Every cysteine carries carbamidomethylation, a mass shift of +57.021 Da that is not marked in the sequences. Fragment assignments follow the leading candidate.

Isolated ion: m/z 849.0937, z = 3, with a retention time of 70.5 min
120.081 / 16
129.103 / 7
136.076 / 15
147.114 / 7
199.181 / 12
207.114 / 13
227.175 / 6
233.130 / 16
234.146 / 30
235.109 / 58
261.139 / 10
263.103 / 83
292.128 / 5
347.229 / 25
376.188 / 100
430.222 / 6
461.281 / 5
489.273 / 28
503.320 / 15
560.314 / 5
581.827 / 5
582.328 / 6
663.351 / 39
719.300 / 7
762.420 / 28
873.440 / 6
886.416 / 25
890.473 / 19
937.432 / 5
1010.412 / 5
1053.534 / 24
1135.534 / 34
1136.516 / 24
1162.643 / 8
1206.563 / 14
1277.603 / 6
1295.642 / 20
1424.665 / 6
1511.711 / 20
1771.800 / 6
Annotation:
| m/z | ion |
|---|---|
| 147.114 | y1 +K |
| 234.146 | y2 +S |
| 347.229 | y3 +I |
| 503.320 | y5 +GV |
| 663.351 | y6 +C |
| 762.420 | y7 +V |
| 890.473 | y8 +Q |
| 1053.534 | y9 +Y |
| 1295.642 | y12 +GGQ |
| 1424.665 | y13 +E |
| 1511.711 | y14 +S |
| 886.416 | y16++ +PY |
| 263.103 | b2 +DF |
| 376.188 | b3 +L |
| 489.273 | b4 +I |
| 129.103 | y1-H2O |
| 873.440 | y8-NH3 |
| 235.109 | a2 |
| 199.181 | int(LI-CO) |
| 227.175 | int(LI) |
| 292.128 | int(QY) |
| 120.081 | immonium F |
| 136.076 | immonium Y |
Proposed peptide: DFLIIATPYSEGGQYQVCGVISK, 99%
PTMs: only the fixed ones; Monoisotopic mass: 2544.2570 Da; Explained intensity: 77%; Bonds covered: 15 of 22; Species: Brucella abortus; Neutral mass: 2544.259 Da; Order not shown by the fragments: D1-F2, I5-T7, P8-Y9, G12-Q14, G19-V20

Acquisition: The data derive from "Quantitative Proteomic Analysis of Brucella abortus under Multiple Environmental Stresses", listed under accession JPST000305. The specimen is from Brucella abortus. Experimental condition: strain: 104-M; material: cells. Proteins were proteolysed with trypsin. Data were collected on Q Exactive.